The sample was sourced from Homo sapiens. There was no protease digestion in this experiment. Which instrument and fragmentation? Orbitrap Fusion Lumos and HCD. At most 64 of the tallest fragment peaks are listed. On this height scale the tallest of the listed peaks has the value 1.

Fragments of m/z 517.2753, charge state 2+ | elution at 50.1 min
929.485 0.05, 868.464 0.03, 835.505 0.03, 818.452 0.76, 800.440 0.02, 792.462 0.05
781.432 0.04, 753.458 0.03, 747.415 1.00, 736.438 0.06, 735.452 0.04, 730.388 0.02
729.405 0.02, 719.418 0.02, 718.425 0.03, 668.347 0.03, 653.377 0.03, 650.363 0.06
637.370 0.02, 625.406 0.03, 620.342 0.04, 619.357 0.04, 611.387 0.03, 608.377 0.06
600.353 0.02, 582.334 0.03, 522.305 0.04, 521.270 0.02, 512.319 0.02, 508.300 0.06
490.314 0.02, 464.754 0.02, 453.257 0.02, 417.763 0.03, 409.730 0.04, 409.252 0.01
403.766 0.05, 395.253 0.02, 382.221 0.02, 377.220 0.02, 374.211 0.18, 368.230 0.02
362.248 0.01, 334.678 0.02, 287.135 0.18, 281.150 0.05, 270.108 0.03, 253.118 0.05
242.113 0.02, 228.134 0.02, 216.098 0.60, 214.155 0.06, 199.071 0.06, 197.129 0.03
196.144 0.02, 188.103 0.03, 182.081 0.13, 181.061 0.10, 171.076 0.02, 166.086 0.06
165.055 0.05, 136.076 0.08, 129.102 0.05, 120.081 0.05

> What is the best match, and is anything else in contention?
{"SQAPQRLSF": 0.99}

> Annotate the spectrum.
- imm. F, 120.08
- y1, 166.09
- a2, 188.10
- b2-NH3, 199.07
- b2, 216.10
- y2, 253.12
- b3-NH3, 270.11
- b3, 287.14
- b6²⁺, 334.68
- y6²⁺, 374.21
- int PQR, 382.22
- y7²⁺, 409.73
- int APQR, 453.26
- y8-H2O²⁺, 464.75
- y4, 522.31
- int PQRLS, 582.33
- y5, 650.36
- b6, 668.35
- y6-H2O, 729.41
- y6-NH3, 730.39
- y6, 747.42
- b7, 781.43
- y7-H2O, 800.44
- y7, 818.45
- b8, 868.46
- y8-NH3, 929.49